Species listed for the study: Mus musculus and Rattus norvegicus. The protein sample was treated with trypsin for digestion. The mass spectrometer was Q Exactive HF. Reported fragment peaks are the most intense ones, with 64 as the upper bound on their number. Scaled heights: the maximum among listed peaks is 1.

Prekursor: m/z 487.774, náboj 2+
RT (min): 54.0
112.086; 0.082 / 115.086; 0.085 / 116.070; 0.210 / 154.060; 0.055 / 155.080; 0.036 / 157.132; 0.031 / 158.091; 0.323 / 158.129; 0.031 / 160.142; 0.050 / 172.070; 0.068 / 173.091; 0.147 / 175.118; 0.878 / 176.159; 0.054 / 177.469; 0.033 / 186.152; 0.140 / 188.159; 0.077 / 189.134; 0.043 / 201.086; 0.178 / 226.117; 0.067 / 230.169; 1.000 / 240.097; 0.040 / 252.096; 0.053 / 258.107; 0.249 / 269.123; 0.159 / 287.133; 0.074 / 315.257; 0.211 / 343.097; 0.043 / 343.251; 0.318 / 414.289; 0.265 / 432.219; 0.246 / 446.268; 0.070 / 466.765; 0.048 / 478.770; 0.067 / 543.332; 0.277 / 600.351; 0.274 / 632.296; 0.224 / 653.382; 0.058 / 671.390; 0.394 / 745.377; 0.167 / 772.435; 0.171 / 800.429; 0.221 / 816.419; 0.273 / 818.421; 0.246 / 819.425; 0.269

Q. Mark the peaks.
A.
112.086,imm(R-NH3)
158.091,y1-NH3
173.091,AE-CO internal
175.118,y1
201.086,AE internal
230.169,tag ion
240.097,AEG-H2O internal
258.107,AEG internal
287.133,y2-NH3
315.257,a1
343.251,b1
414.289,b2
432.219,y4
478.770,precursor-H2O++
543.332,b3
600.351,b4
632.296,y6
653.382,b5-H2O
671.390,b5
772.435,a6
800.429,b6

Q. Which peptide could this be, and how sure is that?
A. (+229.16)-LAEGAER (confident)

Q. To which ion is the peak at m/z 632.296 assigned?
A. The peak at m/z 632.296 is y6: the last 6 residues (AEGAER), charge 1+.

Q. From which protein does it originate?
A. Coatomer subunit beta' (Copb2, O55029, Mus musculus), residues 715 to 721 (not unique: other genes encoding it, 2).